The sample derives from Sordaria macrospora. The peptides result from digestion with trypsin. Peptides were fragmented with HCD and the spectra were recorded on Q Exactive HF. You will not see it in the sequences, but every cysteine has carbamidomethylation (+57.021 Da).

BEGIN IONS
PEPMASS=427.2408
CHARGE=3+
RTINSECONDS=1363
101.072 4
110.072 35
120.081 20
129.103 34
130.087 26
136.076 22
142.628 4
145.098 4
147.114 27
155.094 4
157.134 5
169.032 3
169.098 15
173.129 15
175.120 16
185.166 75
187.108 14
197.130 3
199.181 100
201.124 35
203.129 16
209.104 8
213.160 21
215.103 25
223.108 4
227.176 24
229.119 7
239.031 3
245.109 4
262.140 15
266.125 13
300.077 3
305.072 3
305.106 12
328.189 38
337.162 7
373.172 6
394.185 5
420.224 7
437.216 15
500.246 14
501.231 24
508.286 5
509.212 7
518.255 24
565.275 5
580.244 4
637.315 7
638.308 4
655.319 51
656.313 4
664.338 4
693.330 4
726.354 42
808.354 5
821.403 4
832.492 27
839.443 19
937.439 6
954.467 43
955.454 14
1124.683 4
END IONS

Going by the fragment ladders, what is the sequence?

The precursor, m/z 427.2408 with charge state 3+, has neutral mass 1278.701 Da.

Take water plus a proton (19.018) as the start and read the y series from the C-terminus:
y1 147.114: +128.096 = K
y2 262.140: +115.026 = D
y4 518.255: +256.115 = maybe Q + Q
y5 655.319: +137.064 = H
y6 726.354: +71.035 = A
y7 839.443: +113.089 = L/I
y8 954.467: +115.024 = D
Delta mass, final y ion to intact peptide (MH+): 325.24 = an unassigned stretch

What the steps support is [325.24 Da]DLAH[256.115 Da]DK; they leave the rest open. Each L may be isoleucine.

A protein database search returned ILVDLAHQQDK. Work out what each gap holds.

ILV weighs 325.237, for the gap of 325.24.
QQ weighs 256.117, for the gap of 256.115.
Calculated mass 1278.693 Da; observed 1278.701 Da.

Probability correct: 99%
Fragment annotation: 199.181 a2; 185.166 int. LV-CO; 655.319 y5; 954.467 y8; 726.354 y6; 328.189 int. LVD; 110.072 immonium H; 201.124 int. DL-CO; 129.103 y1-H2O; 147.114 y1; 130.087 y1-NH3; 215.103 int. VD; 227.176 b2; 501.231 y4-NH3; 518.255 y4; 213.160 int. LV; 839.443 y7; 262.140 y2; 437.216 int. DLAH; 187.108 int. VD-CO; 500.246 y4-H2O; 266.125 int. HQ; 209.104 int. AH; 229.119 int. DL; 509.212 int. HQQD; 337.162 int. AHQ; 637.315 y5-H2O; 420.224 y7++; 373.172 y3-NH3; 937.439 y8-NH3; 394.185 int. HQQ; 101.072 immonium Q